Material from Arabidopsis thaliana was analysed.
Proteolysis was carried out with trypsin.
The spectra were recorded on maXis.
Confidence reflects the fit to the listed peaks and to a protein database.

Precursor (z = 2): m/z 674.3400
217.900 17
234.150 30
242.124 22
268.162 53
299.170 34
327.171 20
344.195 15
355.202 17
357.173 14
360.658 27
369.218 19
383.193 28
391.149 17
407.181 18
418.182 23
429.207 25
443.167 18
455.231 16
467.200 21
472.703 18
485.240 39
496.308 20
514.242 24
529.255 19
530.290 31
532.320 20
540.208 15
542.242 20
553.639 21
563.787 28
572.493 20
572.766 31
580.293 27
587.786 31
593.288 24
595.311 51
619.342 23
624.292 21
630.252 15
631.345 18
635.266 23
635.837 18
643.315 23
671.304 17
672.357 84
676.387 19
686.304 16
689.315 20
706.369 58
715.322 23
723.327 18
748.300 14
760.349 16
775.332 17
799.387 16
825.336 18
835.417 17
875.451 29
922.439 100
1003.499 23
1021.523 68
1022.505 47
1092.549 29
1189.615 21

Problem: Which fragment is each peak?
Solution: 619.342: y6; 706.369: y7 +S; 835.417: y8 +E; 922.439: y9 +S; 1021.523: y10 +V; 1092.549: y11 +A; 1189.615: y12 +P; 595.311: y12 2+; 327.171: b4; 1003.499: y10-H2O; 624.292: b7-H2O; 299.170: a4; 391.149: int(SESS)

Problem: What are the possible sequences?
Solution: SAPAVSESSGQISK
Confidence: high, 99%